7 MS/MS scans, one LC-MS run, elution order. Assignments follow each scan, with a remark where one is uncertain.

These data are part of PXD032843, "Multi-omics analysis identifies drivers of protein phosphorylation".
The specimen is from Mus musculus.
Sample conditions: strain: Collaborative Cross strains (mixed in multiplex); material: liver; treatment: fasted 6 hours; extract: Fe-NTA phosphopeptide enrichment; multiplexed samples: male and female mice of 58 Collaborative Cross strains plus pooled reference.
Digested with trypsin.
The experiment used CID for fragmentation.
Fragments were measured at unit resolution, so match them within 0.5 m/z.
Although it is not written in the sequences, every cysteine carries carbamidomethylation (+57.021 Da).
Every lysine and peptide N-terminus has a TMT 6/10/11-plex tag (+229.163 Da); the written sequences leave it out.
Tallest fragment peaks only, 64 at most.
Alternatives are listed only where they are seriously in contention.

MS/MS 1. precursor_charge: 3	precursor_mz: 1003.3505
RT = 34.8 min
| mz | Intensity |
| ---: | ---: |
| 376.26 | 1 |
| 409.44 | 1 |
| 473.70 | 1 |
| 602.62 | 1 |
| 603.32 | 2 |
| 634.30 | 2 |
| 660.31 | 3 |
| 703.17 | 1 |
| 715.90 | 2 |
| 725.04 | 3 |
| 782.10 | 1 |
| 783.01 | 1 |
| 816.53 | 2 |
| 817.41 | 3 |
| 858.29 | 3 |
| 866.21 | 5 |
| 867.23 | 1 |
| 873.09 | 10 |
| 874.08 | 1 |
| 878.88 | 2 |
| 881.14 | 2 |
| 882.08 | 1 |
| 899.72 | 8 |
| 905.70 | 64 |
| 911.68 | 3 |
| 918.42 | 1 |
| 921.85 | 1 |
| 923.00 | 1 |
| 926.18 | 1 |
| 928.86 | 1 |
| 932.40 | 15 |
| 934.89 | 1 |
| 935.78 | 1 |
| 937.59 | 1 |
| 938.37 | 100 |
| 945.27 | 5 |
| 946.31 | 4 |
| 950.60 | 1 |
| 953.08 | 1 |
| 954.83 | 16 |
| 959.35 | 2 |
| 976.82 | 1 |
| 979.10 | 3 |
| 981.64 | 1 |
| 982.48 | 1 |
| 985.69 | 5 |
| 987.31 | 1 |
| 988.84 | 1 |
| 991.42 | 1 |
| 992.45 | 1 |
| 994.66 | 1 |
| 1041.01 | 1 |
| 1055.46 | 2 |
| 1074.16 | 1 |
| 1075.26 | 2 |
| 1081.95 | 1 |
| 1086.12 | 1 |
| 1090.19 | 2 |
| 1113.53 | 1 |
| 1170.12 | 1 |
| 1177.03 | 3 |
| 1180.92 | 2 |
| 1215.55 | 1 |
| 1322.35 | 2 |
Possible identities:
  AFGES(+79.97)S(+79.97)T(+79.97)ES(+79.97)DEDEEEGCSHK (prob. 90%)
Calculated monoisotopic mass: 3007.0200 Da
Matched intensity: 6%
Organism: Mus musculus
Annotation:
m/z 817.41: y5+
m/z 1075.26: y7+ +EE
m/z 660.31: y9++ +DE
m/z 725.04: y10++ +E
m/z 866.21: y12++ +S(+79.97)D
m/z 634.30: b4+
m/z 1055.46: y15-H3PO4++

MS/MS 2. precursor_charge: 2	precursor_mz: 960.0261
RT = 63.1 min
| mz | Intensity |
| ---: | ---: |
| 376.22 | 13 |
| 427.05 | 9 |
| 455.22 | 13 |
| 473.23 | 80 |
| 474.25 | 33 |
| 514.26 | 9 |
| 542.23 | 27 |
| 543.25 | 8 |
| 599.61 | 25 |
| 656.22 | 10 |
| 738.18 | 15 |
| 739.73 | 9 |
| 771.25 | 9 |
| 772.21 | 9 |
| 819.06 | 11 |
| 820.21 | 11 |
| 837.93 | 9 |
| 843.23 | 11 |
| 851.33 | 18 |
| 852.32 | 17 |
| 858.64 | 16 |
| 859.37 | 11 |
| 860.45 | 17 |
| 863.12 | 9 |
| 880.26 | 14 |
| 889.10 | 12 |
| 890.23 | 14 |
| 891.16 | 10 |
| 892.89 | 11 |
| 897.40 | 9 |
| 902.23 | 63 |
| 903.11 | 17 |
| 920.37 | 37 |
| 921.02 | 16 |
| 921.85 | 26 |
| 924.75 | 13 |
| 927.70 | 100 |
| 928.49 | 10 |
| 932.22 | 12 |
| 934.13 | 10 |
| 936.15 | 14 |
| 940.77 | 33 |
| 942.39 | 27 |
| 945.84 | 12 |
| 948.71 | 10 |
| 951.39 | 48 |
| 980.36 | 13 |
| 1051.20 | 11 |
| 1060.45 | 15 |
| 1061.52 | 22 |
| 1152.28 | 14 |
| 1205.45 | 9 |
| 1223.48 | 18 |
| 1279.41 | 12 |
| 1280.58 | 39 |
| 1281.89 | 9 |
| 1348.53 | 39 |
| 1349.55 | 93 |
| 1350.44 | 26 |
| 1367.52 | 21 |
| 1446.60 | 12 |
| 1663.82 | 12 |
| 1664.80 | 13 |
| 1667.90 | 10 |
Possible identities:
  PQSPVIQATAGS(+79.97)PK (prob. 95%)
  PQSPVIQAT(+79.97)AGSPK (prob. 5%)
Calculated monoisotopic mass: 1918.0331 Da
Matched intensity: 25%
Organism: Mus musculus
Annotation (first sequence):
m/z 376.22: y1+ +K
m/z 473.23: y2+ +P
m/z 1280.58: y10+
m/z 455.22: b2+ +PQ
m/z 1446.60: b12+
m/z 1348.53: b12-H3PO4+
m/z 514.26: a3+
m/z 542.23: b3+ or y3-H3PO4+
m/z 851.33: y6-H2O+ or b6+
m/z 951.39: precursor-H2O++
m/z 474.25: y2+ isotope

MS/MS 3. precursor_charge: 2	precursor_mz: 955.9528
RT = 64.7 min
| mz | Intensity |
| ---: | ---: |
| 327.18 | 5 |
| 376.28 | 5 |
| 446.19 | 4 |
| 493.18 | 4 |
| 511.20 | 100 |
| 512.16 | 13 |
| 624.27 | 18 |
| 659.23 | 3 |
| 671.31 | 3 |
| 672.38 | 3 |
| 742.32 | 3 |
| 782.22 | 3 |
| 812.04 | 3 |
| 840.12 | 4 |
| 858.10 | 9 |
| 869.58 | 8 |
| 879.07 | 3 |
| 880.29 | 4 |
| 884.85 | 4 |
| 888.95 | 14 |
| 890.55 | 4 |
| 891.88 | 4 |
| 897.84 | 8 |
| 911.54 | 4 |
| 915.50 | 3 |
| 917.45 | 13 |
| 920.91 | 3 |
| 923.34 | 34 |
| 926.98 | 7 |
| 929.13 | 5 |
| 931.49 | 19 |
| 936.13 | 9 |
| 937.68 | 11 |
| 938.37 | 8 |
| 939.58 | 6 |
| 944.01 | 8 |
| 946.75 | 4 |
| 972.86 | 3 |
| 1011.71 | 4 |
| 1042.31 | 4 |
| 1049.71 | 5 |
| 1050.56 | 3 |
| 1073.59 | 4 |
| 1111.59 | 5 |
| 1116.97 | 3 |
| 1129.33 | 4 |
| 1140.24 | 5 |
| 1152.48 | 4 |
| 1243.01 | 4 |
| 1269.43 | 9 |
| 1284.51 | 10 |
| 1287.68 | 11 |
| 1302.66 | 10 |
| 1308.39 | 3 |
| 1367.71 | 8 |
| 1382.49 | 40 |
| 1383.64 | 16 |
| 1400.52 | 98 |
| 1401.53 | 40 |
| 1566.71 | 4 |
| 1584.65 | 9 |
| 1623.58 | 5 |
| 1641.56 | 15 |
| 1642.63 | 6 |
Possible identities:
  TLSQS(+79.97)SESGTLPSGPPG (prob. 50%)
  TLSQSS(+79.97)ESGTLPSGPPG (prob. 30%)
  TLS(+79.97)QSSESGTLPSGPPG (prob. 5%)
  none of these (prob. 15%)
Organism: Mus musculus
Annotation (first sequence):
m/z 327.18: y4+
m/z 511.20: y6+ +PS
m/z 624.27: y7+ +L
m/z 782.22: y9+ +GT
m/z 659.23: b4+
m/z 1042.31: b7+ +S(+79.97)SE
m/z 1129.33: b8+ +S
m/z 1287.68: b10+ +GT
m/z 1400.52: b11+ +L
m/z 1584.65: b13+ +PS
m/z 1641.56: b14+ +G
m/z 493.18: y6-H2O+
m/z 1111.59: b8-H2O+
m/z 1269.43: b10-H2O+
m/z 1302.66: b11-H3PO4+
m/z 1382.49: b11-H2O+
m/z 1566.71: b13-H2O+
m/z 1623.58: b14-H2O+
m/z 512.16: y6+ isotope
m/z 1401.53: b11+ isotope
m/z 1642.63: b14+ isotope

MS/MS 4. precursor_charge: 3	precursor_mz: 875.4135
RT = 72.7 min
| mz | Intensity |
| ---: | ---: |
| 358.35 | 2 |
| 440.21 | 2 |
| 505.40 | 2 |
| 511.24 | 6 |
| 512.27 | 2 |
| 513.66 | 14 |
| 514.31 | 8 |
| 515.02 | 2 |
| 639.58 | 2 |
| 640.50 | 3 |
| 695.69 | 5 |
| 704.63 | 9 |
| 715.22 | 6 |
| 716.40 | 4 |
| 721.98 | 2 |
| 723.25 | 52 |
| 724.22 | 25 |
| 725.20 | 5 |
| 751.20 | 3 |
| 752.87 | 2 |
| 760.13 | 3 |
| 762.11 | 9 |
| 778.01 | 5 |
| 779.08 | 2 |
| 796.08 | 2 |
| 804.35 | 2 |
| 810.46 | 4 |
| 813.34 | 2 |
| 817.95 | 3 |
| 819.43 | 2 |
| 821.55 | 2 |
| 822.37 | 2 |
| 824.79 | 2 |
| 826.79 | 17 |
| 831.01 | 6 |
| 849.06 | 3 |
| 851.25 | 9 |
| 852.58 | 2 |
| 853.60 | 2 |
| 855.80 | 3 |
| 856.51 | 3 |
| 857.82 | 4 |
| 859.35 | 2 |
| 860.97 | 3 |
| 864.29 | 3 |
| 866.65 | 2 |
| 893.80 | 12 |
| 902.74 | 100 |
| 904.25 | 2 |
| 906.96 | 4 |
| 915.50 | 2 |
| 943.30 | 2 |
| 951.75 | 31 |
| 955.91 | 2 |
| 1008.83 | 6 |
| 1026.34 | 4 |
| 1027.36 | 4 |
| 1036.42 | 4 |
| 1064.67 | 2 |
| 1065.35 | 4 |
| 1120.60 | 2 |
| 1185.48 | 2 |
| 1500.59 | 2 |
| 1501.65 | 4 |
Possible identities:
  PLAPDPS(+79.97)DDEHDPVDSISRPR (prob. 98%)
Calculated monoisotopic mass: 2623.2118 Da
Matched intensity: 64%
Organism: Mus musculus
Annotation:
m/z 515.02: y4+
m/z 715.22: y6+ +SI
m/z 1026.34: y9+ +PVD
m/z 513.66: y9++
m/z 704.63: y12++ +EHD
m/z 762.11: y13++ +D
m/z 902.74: y15++ +S(+79.97)D
m/z 951.75: y16++ +P
m/z 511.24: b3+ +PLA
m/z 723.25: b5+ +PD
m/z 813.34: y7-NH3+
m/z 893.80: y15-H2O++
m/z 1500.59: b12-H3PO4+
m/z 849.06: b14-H3PO4++
m/z 512.27: b3+ isotope
m/z 716.40: y6+ isotope
m/z 724.22: b5+ isotope

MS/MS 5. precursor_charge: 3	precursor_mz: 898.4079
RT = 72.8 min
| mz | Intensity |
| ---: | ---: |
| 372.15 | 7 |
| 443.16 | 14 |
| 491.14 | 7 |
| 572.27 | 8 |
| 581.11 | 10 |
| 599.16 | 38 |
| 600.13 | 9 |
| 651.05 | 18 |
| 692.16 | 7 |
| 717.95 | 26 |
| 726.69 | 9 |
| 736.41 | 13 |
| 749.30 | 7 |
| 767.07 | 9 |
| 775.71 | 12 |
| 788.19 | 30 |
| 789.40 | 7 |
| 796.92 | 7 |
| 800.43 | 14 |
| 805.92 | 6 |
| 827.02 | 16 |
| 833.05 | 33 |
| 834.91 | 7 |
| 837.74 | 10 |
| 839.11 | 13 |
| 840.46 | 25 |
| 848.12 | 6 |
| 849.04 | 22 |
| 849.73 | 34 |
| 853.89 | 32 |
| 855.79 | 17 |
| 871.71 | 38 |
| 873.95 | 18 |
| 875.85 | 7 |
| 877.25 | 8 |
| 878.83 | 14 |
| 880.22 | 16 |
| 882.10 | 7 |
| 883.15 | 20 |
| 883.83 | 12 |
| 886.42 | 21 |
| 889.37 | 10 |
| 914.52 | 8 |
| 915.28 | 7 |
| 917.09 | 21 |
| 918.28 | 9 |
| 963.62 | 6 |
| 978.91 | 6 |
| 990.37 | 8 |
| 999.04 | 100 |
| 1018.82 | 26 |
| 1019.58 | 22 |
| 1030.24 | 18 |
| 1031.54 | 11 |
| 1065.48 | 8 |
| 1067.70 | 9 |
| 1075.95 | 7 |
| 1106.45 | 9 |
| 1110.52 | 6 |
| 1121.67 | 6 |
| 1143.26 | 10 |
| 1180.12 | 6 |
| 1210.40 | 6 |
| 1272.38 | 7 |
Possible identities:
  AAASS(+79.97)PAGGGGEAQELLEHCGVCR (prob. 85%)
  AAAS(+79.97)SPAGGGGEAQELLEHCGVCR (prob. 15%)
Calculated monoisotopic mass: 2692.1938 Da
Matched intensity: 38%
Organism: Mus musculus
Annotation (first sequence):
m/z 491.14: y4+
m/z 651.05: y5+ +C
m/z 788.19: y6+ +H
m/z 917.09: y7+ +E
m/z 1030.24: y8+ +L
m/z 1143.26: y9+ +L
m/z 1272.38: y10+ +E
m/z 736.41: y12++ +AQ
m/z 886.42: y16++
m/z 999.04: y19++ +PAG
m/z 372.15: b2+ +AA
m/z 443.16: b3+ +A
m/z 775.71: b15++
m/z 1180.12: b22++
m/z 877.25: y16-H2O++
m/z 599.16: b5-H3PO4+
m/z 726.69: b15-H3PO4++
m/z 572.27: y9++ or y15+++
m/z 600.13: b5-H3PO4+ isotope
m/z 918.28: y7+ isotope

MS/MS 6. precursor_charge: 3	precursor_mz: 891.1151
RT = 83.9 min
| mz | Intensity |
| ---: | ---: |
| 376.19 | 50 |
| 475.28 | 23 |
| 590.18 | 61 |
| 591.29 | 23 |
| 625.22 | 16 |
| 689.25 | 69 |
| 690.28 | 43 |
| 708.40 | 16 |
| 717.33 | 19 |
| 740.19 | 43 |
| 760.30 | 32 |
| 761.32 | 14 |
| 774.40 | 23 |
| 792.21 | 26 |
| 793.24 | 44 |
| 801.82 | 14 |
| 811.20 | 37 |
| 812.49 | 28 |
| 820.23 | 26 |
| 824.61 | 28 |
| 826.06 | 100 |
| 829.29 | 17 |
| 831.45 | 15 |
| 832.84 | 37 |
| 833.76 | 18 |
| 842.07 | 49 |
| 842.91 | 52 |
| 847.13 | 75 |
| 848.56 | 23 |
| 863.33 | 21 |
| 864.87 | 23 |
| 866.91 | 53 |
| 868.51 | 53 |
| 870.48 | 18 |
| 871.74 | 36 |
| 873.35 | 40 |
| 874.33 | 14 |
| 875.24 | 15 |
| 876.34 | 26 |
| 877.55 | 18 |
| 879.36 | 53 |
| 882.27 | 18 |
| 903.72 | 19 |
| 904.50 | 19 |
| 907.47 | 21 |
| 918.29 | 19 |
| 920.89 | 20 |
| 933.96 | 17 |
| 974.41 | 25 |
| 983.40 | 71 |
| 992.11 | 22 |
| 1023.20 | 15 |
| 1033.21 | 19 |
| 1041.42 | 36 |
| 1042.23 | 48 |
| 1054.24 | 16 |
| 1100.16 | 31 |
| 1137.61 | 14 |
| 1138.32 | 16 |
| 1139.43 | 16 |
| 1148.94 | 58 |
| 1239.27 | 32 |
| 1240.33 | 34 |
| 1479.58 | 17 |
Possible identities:
  VNDAS(+79.97)INTDPAASTSASAVDVK (prob. 60%)
  VNDASINT(+79.97)DPAASTSASAVDVK (prob. 20%)
  VNDASINTDPAAS(+79.97)TSASAVDVK (prob. 10%)
Organism: Mus musculus
Annotation (first sequence):
m/z 376.19: y1+ +K
m/z 475.28: y2+ +V
m/z 590.18: y3+ +D
m/z 689.25: y4+ +V
m/z 760.30: y5+ +A
m/z 847.13: y6+ +S
m/z 918.29: y7+ +A
m/z 717.33: y13++
m/z 882.27: y16++ +NTD
m/z 1023.20: b7+
m/z 1239.27: b9+ +TD
m/z 740.19: b12++ +PAA
m/z 1041.42: b19++
m/z 1148.94: b21++ +DV
m/z 829.29: y6-H2O+
m/z 811.20: b6-H3PO4+
m/z 868.51: b15-H2O++
m/z 903.72: b16-H2O++
m/z 907.47: b17-H3PO4++
m/z 774.40: y14++ or b13-H2O++
m/z 824.61: y15++ or b14-H2O++
m/z 992.11: b18++ or b19-H3PO4++
m/z 591.29: y3+ isotope
m/z 761.32: y5+ isotope

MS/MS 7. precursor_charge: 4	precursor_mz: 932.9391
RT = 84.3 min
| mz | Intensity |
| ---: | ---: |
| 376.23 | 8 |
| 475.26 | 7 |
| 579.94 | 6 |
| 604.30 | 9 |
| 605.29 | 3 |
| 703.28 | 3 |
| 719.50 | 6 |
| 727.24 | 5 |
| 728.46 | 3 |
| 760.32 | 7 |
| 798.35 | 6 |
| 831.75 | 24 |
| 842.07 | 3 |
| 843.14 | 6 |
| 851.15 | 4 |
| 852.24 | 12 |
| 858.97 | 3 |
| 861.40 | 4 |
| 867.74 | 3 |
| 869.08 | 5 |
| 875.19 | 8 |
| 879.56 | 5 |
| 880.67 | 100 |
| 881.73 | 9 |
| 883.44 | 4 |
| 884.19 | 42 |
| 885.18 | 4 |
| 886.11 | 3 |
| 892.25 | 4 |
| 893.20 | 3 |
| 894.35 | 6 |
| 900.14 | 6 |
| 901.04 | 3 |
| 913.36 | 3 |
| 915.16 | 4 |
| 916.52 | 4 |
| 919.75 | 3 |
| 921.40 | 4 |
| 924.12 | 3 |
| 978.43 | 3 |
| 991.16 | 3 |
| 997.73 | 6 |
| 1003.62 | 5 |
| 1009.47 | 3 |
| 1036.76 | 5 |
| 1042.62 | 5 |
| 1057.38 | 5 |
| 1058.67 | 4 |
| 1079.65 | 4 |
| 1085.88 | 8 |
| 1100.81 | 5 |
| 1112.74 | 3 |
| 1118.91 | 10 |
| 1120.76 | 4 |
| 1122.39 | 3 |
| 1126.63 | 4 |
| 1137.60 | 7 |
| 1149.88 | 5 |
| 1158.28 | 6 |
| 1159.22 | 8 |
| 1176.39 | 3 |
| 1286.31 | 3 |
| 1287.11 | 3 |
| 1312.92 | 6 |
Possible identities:
  NIQENTQTPTVQEES(+79.97)EEEEVDETGVEVK (prob. 60%)
  NIQENTQTPTVQEESEEEEVDET(+79.97)GVEVK (prob. 20%)
  none of these (prob. 20%)
Organism: Mus musculus
Annotation (first sequence):
m/z 376.23: y1+ +K
m/z 475.26: y2+ +V
m/z 604.30: y3+ +E
m/z 760.32: y5+ +GV
m/z 861.40: y6+ +T
m/z 1137.60: y17++
m/z 1057.38: b7+
m/z 921.40: b14++
m/z 605.29: y3+ isotope